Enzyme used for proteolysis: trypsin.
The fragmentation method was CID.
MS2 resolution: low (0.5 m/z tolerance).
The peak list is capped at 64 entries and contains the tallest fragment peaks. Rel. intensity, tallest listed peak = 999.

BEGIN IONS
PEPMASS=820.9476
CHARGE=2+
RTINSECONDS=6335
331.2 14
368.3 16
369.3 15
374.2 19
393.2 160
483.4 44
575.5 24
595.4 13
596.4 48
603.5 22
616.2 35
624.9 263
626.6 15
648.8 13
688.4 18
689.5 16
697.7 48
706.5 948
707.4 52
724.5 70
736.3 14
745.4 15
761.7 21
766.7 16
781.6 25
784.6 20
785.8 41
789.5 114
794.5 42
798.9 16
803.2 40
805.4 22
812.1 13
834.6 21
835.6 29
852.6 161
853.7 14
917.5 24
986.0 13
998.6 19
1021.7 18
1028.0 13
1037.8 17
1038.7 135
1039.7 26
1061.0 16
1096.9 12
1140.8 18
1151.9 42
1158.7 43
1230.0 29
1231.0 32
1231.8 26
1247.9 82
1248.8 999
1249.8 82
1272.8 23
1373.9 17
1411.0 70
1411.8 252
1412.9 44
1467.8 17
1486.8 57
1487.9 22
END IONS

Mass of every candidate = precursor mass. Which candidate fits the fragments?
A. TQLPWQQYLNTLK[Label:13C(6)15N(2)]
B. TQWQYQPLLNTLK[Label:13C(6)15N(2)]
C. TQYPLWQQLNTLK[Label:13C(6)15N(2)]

Option C.

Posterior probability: 99%
Marked peaks:
mz,ion
393.2,b3
483.4,y4
575.5,a5
596.4,y5
603.5,b5
624.9,y10^2
706.5,y11^2
724.5,y6
789.5,b6
834.6,y7-H2O
835.6,y7-NH3
852.6,y7
853.7,y7 isotope
917.5,b7
1038.7,y8
1039.7,y8 isotope
1151.9,y9
1158.7,b9
1248.8,y10
1249.8,y10 isotope
1272.8,b10
1411.8,y11
1412.9,y11 isotope
1486.8,b12
1487.9,b12 isotope